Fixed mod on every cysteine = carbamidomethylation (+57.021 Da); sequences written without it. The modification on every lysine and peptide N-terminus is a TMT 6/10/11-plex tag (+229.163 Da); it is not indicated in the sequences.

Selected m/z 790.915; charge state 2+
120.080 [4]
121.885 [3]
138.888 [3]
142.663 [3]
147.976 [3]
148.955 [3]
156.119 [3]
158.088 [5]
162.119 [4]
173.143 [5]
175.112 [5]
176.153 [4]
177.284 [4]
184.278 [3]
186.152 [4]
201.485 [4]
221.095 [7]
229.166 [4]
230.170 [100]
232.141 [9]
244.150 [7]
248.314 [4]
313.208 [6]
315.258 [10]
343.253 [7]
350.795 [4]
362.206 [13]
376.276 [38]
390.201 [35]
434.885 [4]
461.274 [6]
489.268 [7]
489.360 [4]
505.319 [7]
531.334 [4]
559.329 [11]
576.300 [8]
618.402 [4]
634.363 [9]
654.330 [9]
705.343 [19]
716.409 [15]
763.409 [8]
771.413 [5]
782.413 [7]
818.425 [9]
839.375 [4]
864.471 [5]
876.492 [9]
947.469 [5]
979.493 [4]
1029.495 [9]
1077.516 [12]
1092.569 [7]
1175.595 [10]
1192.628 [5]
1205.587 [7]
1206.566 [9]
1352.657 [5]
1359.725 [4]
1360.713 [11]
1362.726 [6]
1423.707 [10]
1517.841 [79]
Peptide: CVSELEEEK
Certainty: 99%
Modifications: only the fixed ones; Theoretical neutral mass: 1579.8169 Da; Backbone bonds with an ion: 8 of 8; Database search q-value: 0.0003; Precursor neutral mass: 1579.815 Da; Residues whose order the peaks leave open: none
Annotated peaks:
* 376.276 = y1
* 505.319 = y2
* 634.363 = y3
* 763.409 = y4
* 876.492 = y5
* 1092.569 = y7
* 390.201 = b1
* 489.268 = b2
* 576.300 = b3
* 705.343 = b4
* 818.425 = b5
* 947.469 = b6
* 362.206 = a1
* 461.274 = a2
* 782.413 = p-NH3++
* 230.170 = intact tag

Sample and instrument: The material is from Homo sapiens. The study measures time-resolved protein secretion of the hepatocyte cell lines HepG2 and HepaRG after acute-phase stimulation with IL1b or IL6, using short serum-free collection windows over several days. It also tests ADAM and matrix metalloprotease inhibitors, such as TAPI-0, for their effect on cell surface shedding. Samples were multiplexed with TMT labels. Experimental condition: material: secretome (cell culture supernatant). Protein digestion was performed with trypsin. The measurements were made on Q Exactive.